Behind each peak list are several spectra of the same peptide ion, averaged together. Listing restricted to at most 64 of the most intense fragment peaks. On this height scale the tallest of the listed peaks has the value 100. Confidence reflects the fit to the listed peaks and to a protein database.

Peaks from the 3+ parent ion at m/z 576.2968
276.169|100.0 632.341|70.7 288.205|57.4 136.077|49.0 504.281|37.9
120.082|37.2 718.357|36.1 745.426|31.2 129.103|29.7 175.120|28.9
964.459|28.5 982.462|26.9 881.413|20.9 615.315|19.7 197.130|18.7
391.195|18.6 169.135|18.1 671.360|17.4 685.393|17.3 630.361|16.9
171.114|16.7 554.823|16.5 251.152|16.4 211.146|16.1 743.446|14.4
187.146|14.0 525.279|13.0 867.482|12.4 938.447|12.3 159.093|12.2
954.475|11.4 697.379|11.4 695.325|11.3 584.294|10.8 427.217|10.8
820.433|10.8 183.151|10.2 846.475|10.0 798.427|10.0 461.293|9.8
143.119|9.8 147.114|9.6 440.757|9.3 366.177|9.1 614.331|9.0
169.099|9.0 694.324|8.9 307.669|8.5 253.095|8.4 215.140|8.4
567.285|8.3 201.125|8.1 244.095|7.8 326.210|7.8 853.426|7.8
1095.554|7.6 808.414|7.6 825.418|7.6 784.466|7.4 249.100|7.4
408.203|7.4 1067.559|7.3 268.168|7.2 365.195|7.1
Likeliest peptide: LFRDGEYTLQIDTR (confidence 0.99)
Modifications: none
Bond coverage: 8 of 13
Protein match: Periplasmic alpha-amylase (malS, P25718)
Peaks accounted for: imm. F at 120.082; imm. Y at 136.077; y1 at 175.120; int. TL-CO at 187.146; int. TL-H2O at 197.130; int. TL at 215.140; y2 at 276.169; y5-H2O++ at 307.669; y3 at 391.195; y4 at 504.281; y5-H2O at 614.331; y5-NH3 at 615.315; y5 at 632.341; b6 at 718.357; y6 at 745.426; y7 at 846.475; a7 at 853.426; b7 at 881.413; a8 at 954.475; b8-H2O at 964.459; b8 at 982.462; a9 at 1067.559; b9 at 1095.554

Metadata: The sample originates from Escherichia coli. Peptides were fragmented with HCD.